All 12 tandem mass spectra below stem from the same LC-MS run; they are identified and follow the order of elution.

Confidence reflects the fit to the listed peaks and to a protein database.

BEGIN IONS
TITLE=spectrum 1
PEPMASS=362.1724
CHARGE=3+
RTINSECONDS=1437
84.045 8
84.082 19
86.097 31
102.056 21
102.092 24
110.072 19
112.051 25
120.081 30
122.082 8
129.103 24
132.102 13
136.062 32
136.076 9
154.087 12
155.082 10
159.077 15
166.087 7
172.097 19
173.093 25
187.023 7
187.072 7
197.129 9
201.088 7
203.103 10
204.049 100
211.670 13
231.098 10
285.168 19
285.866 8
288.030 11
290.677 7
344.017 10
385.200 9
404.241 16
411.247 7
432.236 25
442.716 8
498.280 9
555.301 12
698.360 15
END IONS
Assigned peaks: 132.10 (y1), 698.36 (y6), 385.20 (y7^2+), 442.72 (y8^2+), 201.09 (b2), 173.09 (a2), 84.05 (imm. E-H2O), 86.10 (imm. L/I), 102.06 (imm. E), 110.07 (imm. H)
Best hit: AEDASGREHL (high)
Precursor mass error: +0.8 ppm | Residues whose order the peaks leave open: A1-E2, S5-H9
Further peaks fit a co-eluting peptide: RQFPGSHRV (3+, m/z 361.87): 285.17 (b2), 411.25 (y3), 432.24 (b3), 498.28 (y4), 555.30 (y5)

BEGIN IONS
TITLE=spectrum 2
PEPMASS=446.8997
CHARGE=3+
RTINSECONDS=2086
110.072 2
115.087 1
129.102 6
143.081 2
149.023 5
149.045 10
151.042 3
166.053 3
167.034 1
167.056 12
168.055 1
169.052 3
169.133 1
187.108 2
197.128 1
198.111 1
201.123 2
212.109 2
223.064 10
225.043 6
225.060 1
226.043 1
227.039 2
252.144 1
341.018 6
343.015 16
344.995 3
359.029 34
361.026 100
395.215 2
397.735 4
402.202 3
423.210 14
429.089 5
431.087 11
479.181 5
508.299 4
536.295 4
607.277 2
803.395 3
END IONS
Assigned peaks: 166.05 (y1), 479.18 (y4), 607.28 (y5), 803.40 (y7), 402.20 (y7^2+), 423.21 (b3), 212.11 (b3^2+), 536.30 (b4), 395.22 (a3), 508.30 (a4), 110.07 (imm. H)
Best hit: REHLPVKPDTM(ox) (high)
Precursor mass error: +0.8 ppm | Residues whose order the peaks leave open: R1-H3, P5-V6, P8-T10

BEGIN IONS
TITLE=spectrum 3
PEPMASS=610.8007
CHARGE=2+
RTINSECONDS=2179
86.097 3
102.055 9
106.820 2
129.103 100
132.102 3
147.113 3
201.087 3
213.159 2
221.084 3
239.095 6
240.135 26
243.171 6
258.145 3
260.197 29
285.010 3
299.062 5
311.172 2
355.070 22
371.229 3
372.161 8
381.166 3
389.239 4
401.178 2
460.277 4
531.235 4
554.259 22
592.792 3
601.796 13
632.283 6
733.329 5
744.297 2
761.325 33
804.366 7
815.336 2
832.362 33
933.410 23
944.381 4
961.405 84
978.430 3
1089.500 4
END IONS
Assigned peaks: 132.10 (y1), 260.20 (y2), 389.24 (y3), 460.28 (y4), 531.24 (b4), 632.28 (b5), 761.33 (b6), 381.17 (b6^2+), 832.36 (b7), 961.41 (b8), 1089.50 (b9), 243.17 (y2-NH3), 371.23 (y3-H2O), 744.30 (b6-NH3), 372.16 (b6-H2O^2+), 815.34 (b7-NH3), 944.38 (b8-NH3), 733.33 (a6), 804.37 (a7), 933.41 (a8), 601.80 (precursor-H2O^2+), 201.09 (internal-EA), 240.14 (internal-EK-H2O), 258.15 (internal-EK), 86.10 (imm. L/I), 102.06 (imm. E)
Best hit: REMNTEAEKL (very high)
Precursor mass error: +0.1 ppm | Residues whose order the peaks leave open: R1-N4

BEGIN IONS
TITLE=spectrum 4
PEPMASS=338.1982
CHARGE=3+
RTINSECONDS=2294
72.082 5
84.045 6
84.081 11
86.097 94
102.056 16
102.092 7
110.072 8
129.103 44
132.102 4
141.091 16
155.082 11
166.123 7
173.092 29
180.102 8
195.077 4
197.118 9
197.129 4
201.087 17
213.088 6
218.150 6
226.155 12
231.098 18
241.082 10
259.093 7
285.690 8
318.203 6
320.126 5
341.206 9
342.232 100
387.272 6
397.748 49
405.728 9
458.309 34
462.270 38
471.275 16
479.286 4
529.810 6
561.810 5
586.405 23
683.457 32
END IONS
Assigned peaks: 132.10 (y1), 387.27 (y3), 458.31 (y4), 586.41 (y5), 683.46 (y6), 342.23 (y6^2+), 471.28 (y8^2+), 201.09 (b2), 397.75 (y7-H2O^2+), 462.27 (y8-H2O^2+), 173.09 (a2), 226.16 (internal-PK), 231.10 (internal-EE-CO), 241.08 (internal-EE-H2O), 259.09 (internal-EE), 72.08 (imm. V), 84.05 (imm. E-H2O), 84.08 (imm. K-NH3), 86.10 (imm. L/I), 102.06 (imm. E)
Best hit: AEEPKARVL (very high)
Precursor mass error: +1.5 ppm | Residues whose order the peaks leave open: R7-V8

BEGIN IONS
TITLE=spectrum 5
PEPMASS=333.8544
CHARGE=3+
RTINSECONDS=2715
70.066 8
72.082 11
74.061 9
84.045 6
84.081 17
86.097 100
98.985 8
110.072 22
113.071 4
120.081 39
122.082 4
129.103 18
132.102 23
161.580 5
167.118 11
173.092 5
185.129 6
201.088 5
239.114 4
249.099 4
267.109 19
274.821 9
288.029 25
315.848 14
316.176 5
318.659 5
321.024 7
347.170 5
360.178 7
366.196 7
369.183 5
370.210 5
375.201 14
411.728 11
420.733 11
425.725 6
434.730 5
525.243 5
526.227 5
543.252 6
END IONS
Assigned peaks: 132.10 (y1), 267.11 (b2), 526.23 (b5), 434.73 (b8^2+), 249.10 (b2-H2O), 318.66 (b6-H2O^2+), 375.20 (b7-H2O^2+), 425.73 (b8-H2O^2+), 239.11 (a2), 74.06 (imm. T), 84.05 (imm. E-H2O), 84.08 (imm. K-NH3), 86.10 (imm. L/I), 110.07 (imm. H)
Best hit: HETGTKITI (high)
Precursor mass error: +1.7 ppm | Residues whose order the peaks leave open: H1-E2, T3-T5, K6-T8

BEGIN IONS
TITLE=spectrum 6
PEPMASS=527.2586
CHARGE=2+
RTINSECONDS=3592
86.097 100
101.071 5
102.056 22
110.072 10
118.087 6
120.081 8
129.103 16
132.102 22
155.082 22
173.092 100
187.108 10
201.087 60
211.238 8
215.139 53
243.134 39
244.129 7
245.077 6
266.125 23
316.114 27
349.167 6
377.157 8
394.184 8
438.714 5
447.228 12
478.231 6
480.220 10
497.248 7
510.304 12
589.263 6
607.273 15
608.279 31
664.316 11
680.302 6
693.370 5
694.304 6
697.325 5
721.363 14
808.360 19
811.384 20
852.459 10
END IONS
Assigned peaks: 118.09 (y1), 664.32 (y6), 811.38 (y7), 243.13 (b2), 187.11 (y2-H2O), 215.14 (a2), 478.23 (internal-FSDK), 86.10 (imm. L/I), 102.06 (imm. E), 120.08 (imm. F)
Best hit: IEFSDKESV (high)
Precursor mass error: +0.0 ppm | Residues whose order the peaks leave open: I1-E2, S4-S8
Further peaks fit a co-eluting peptide: AEDVQHQIL (2+, m/z 526.77): 132.10 (y1), 201.09 (b2), 316.11 (b3), 510.30 (y4), 680.30 (b6), 808.36 (b7), 852.46 (y7)

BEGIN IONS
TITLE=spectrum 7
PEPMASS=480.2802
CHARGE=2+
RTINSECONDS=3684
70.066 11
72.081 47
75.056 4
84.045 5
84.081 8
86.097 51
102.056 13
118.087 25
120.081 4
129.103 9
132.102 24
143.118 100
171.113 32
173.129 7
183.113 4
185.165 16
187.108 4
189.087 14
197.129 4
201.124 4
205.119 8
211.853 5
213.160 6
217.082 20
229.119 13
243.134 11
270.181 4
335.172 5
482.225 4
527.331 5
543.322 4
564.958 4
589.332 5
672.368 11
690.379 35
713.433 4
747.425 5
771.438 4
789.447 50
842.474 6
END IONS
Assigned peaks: 118.09 (y1), 589.33 (y5), 690.38 (y6), 789.45 (y7), 171.11 (b2), 270.18 (b3), 527.33 (b5), 713.43 (b7), 842.47 (b8), 229.12 (y2-H2O), 672.37 (y6-H2O), 771.44 (y7-H2O), 143.12 (a2), 173.13 (internal-VT-CO), 183.11 (internal-VT-H2O), 185.17 (internal-IV-CO), 187.11 (internal-VS), 189.09 (internal-SE-CO), 201.12 (internal-VT), 213.16 (internal-IV), 217.08 (internal-SE), 72.08 (imm. V), 84.05 (imm. E-H2O), 86.10 (imm. L/I), 102.06 (imm. E)
Best hit: GIVTRVSEV (very high)
Precursor mass error: +1.1 ppm | Residues whose order the peaks leave open: G1-I2, V6-S7

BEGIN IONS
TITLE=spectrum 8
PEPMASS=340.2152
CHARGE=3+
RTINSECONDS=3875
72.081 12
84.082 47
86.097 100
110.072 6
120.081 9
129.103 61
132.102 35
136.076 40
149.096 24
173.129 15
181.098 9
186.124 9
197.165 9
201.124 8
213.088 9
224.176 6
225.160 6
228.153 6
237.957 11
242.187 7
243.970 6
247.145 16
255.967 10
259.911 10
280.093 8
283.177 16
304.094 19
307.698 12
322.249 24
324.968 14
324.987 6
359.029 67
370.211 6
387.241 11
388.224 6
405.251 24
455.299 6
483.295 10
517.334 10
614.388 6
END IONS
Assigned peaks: 132.10 (y1), 517.33 (y5), 614.39 (y6), 307.70 (y6^2+), 242.19 (b2), 405.25 (b3), 224.18 (b2-H2O), 225.16 (b2-NH3), 387.24 (b3-H2O), 388.22 (b3-NH3), 283.18 (internal-PGK), 370.21 (internal-PGKS), 483.30 (internal-PGKSL), 84.08 (imm. K-NH3), 86.10 (imm. L/I), 136.08 (imm. Y)
Best hit: KLYPGKSLL (very high)
Precursor mass error: +1.5 ppm | Residues whose order the peaks leave open: K1-L2, G5-L8

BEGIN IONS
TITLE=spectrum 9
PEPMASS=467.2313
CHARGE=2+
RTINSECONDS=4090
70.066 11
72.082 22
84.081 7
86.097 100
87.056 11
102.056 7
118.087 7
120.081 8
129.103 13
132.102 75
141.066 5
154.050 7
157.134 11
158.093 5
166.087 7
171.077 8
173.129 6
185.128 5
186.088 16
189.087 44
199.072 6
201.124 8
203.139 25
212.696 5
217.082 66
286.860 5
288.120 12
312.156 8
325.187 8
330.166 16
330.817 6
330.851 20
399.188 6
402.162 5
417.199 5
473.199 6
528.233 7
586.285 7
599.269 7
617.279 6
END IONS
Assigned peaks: 132.10 (y1), 203.14 (y2), 217.08 (b2), 330.17 (b3), 417.20 (b4), 617.28 (b6), 185.13 (y2-H2O), 586.29 (y6-H2O), 199.07 (b2-H2O), 312.16 (b3-H2O), 399.19 (b4-H2O), 528.23 (b5-H2O), 599.27 (b6-H2O), 189.09 (a2), 158.09 (internal-AN-CO), 173.13 (internal-LS-CO), 186.09 (internal-AN), 201.12 (internal-LS), 288.12 (internal-SEA), 402.16 (internal-SEAN), 86.10 (imm. L/I), 87.06 (imm. N), 102.06 (imm. E)
Best hit: SELSEANAL (very high)
Precursor mass error: +3.2 ppm | Residues whose order the peaks leave open: S1-E2, E5-A6

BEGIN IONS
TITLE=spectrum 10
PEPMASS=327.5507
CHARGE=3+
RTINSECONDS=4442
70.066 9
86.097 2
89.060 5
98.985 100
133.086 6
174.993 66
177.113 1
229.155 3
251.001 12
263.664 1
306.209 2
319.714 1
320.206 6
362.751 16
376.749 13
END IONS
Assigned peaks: 229.16 (y2), 263.66 (b5^2+), 320.21 (b6^2+), 376.75 (b7^2+), 70.07 (imm. P), 86.10 (imm. L/I)
Best hit: RAARALLPL (high)
Precursor mass error: +1.2 ppm | Residues whose order the peaks leave open: R1-A5, P8-L9

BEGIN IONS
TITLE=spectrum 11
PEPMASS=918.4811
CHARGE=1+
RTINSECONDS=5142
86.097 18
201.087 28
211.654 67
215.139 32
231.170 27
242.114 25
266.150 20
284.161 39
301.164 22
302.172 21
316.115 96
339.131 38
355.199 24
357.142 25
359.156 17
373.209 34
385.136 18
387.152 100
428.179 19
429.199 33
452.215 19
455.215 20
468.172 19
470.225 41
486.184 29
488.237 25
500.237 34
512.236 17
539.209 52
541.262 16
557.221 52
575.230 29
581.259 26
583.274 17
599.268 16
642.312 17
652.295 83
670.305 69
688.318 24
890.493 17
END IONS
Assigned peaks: 231.17 (y2), 201.09 (b2), 316.12 (b3), 387.15 (b4), 575.23 (b6), 688.32 (b7), 557.22 (b6-H2O), 670.31 (b7-H2O), 359.16 (a4), 284.16 (internal-STL-H2O), 302.17 (internal-STL), 373.21 (internal-ASTL), 86.10 (imm. L/I)
Best hit: AEDASTLIV (very high)
Precursor mass error: +3.5 ppm | Residues whose order the peaks leave open: A1-E2, S5-T6, I8-V9

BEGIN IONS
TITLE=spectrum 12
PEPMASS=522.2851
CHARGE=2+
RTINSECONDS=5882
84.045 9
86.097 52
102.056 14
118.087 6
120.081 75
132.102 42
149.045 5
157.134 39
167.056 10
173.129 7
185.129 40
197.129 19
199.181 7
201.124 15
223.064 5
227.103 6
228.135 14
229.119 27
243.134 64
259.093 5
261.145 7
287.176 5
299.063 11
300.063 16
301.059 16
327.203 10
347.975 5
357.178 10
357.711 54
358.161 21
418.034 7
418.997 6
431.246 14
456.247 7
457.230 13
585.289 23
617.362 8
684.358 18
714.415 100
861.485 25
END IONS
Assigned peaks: 132.10 (y1), 261.15 (y2), 229.12 (b2), 358.16 (b3), 457.23 (b4), 585.29 (b5), 684.36 (b6), 243.13 (y2-H2O), 201.12 (a2), 327.20 (internal-VQV), 357.18 (internal-EVQ), 456.25 (internal-EVQV), 84.05 (imm. E-H2O), 86.10 (imm. L/I), 102.06 (imm. E)
Best hit: VEEVQVVEL (high)
Precursor mass error: +1.0 ppm | Residues whose order the peaks leave open: V1-E2

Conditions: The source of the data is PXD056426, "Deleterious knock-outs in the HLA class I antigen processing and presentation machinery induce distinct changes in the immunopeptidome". Sampled organism(s): Homo sapiens. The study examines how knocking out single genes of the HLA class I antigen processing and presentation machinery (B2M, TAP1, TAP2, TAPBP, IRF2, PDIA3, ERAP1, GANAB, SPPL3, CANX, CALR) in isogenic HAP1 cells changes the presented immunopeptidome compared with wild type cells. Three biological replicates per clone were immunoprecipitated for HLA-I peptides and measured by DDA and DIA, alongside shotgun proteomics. Experimental condition: strain: HAP1; material: cultured cells; extract: HLA class I immunopeptides (W6/32 immunoprecipitation). The spectra come from peptides that were not subjected to protease digestion. The mass spectrometer used was Q Exactive HF, with HCD as the fragmentation method.